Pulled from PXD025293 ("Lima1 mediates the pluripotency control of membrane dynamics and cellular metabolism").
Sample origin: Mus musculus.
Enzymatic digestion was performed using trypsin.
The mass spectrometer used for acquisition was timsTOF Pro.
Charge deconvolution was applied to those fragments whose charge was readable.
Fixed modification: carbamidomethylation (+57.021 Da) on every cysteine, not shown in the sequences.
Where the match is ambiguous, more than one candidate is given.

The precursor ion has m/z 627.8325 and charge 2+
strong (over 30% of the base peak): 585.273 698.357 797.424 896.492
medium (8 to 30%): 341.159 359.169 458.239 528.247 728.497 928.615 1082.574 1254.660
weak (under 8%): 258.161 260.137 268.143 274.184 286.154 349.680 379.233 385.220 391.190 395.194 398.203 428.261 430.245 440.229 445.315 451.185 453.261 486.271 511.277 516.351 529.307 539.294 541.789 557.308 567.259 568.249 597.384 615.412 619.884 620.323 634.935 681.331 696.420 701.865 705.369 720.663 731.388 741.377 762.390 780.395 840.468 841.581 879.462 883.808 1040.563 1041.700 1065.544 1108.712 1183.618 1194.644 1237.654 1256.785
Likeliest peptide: ATWVVLGHSER, probability 99%
Mods: none
Elemental formula: C56H87N17O16
Mass error: -1.0 ppm
Matched intensity: 79%
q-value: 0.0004
From protein: Triosephosphate isomerase (Tpi1, P17751)
Precursor neutral mass: 1253.650 Da
Cleavage: one end was not made by the enzyme
Residues the ladder does not order: S9-R11
Assigned peaks: y2-H2O+ 286.15, b3-H2O+ 341.16, y6++ 349.68, b3+ 359.17, int WVV 385.22, y3+ 391.19, a4+ 430.25, b4-H2O+ 440.23, b4+ 458.24, int TWVV 486.27, y4+ 528.25, b5-H2O+ 539.29, y9++ 541.79, b5+ 557.31, y5-H2O+ 567.26, y5-NH3+ 568.25, y5+ 585.27, y6-NH3+ 681.33, y6+ 698.36, y7-NH3+ 780.40, y7+ 797.42, y8-NH3+ 879.46, y8+ 896.49, y9-NH3+ 1065.54, y9+ 1082.57, y10+ 1183.62, parent+ 1254.66